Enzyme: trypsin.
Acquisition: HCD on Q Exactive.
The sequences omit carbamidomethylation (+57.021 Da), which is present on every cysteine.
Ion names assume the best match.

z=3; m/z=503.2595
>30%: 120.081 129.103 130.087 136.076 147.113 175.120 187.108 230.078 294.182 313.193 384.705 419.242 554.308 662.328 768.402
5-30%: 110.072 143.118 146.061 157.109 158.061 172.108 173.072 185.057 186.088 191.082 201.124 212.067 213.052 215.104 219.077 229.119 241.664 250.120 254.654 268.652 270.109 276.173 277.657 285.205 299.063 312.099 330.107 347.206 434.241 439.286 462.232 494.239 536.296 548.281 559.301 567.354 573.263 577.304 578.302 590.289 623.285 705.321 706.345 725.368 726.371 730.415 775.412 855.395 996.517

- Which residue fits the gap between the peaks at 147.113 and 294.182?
  Taking the difference yields 147.069, in agreement with phenylalanine (F), residue mass 147.068.

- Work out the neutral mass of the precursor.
  1506.757 Da, i.e. (m/z − 1.00728) × 3.

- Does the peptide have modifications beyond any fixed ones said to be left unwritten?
  Yes, it is modified: dioxidation on W10.

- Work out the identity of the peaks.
  129.103 = y1-H2O | 294.182 = y2 | 120.081 = imm F | 147.113 = y1 | 554.308 = b5 | 384.705 = b7++ | 130.087 = y1-NH3 | 768.402 = b7 | 277.657 = b5++ | 268.652 = b5-H2O++ | 285.205 = b2 | 996.517 = b9 | 434.241 = b8++ | 276.173 = y2-H2O | 536.296 = b5-H2O | 494.239 = y3-H2O | 270.109 = int(PGD) | 623.285 = y4-H2O | 855.395 = y6

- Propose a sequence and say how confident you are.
  * RKPGDVDVEW[+31.9898]FK	0.90

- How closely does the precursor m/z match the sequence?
  Theory gives m/z 503.2562; the error is then +6.6 ppm.